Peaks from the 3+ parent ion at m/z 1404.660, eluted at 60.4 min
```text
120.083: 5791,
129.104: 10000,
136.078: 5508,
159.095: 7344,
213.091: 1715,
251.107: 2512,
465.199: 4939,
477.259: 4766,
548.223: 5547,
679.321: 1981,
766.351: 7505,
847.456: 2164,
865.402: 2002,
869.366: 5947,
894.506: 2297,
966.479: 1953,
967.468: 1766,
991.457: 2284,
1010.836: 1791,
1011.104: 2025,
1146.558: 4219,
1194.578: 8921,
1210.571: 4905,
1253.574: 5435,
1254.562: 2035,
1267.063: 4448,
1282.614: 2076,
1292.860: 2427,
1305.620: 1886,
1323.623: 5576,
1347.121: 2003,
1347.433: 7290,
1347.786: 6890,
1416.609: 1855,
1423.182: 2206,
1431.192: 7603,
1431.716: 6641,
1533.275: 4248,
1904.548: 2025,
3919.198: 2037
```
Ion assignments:
y4 477.259
y6 +SD 679.321
y7 +S 766.351
y8 +V 865.402
imm(F) 120.083
imm(Y) 136.078
imm(W) 159.095
Top candidate: YWTYQGSFTTPPC[Carbamidomethyl]EEC[Carbamidomethyl]IVWLLLKEPM[Oxidation]TVSSDQMAK
ID confidence: tentative
Alternatives: nothing close

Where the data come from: Derived from Homo sapiens. Ion dissociation was performed by HCD.